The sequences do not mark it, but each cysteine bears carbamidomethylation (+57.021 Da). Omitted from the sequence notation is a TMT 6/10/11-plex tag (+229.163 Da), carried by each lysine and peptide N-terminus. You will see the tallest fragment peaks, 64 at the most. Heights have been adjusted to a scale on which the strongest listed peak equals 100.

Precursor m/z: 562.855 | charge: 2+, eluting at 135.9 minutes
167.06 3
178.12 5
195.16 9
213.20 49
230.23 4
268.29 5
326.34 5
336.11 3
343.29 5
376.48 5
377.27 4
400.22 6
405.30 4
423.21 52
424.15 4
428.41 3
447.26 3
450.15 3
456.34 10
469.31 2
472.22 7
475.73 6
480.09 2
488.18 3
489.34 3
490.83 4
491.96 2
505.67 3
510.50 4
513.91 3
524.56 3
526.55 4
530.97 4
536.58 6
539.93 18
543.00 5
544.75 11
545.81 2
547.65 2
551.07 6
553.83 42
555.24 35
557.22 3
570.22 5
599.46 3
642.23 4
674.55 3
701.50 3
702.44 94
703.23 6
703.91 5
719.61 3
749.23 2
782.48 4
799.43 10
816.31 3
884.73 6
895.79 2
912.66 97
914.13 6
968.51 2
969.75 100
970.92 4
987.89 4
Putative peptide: LLVFPIGH (0.99)
Organism: Paratrimastix pyriformis
Neutral mass: 1123.695 Da
Assignments:
mz,ion
195.16,y2-H2O+
213.20,y2+
343.29,b1+
423.21,y4+
424.15,y4+ isotope
428.41,a2+
456.34,b2+
553.83,parent-H2O++
555.24,b3+
570.22,y5+
702.44,b4+
782.48,y7+
799.43,b5+
912.66,b6+
969.75,b7+
970.92,b7+ isotope

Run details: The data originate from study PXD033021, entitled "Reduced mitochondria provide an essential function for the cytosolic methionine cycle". Sample: Paratrimastix pyriformis. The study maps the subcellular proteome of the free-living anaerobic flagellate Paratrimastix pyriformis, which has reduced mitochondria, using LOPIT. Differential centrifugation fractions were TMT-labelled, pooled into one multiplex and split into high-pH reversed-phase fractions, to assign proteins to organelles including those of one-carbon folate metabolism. Conditions of this sample: material: cells; tmt channels: differential centrifugation subcellular fractions (LOPIT). Enzyme: trypsin. Peptides were fragmented with CID and the spectra were recorded on Orbitrap Fusion. The fragment scans are low resolution (about ±0.5 m/z).